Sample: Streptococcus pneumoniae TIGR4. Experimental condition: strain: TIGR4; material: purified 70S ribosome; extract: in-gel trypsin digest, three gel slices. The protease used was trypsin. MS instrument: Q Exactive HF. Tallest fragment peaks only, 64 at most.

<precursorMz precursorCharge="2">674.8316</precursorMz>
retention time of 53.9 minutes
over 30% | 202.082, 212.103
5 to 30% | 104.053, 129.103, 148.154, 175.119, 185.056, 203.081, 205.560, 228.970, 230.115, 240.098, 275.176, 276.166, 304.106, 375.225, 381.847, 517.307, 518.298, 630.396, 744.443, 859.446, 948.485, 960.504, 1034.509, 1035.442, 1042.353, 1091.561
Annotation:
175.12,y(1)+ +R
276.17,y(2)+ +T
517.31,y(4)+ +LQ
630.40,y(5)+ +L
744.44,y(6)+ +N
859.45,y(7)+ +D
960.50,y(8)+ +T
1091.56,y(9)+ +M
240.10,b(2)-H2O+
230.12,a(2)+
104.05,Imm-M
Rank 1: QEMTDNLLQTR (confidence 99%)
Modifications: none | Molecular formula: C54H93N17O21S | Precursor error: +2.5 ppm | Bonds covered: 8 of 10 | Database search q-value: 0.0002 | Protein: Competence-induced protein Ccs50 (ccs50, A0A0H2URR5) | Organism: Streptococcus pneumoniae | Observed mass: 1347.649 Da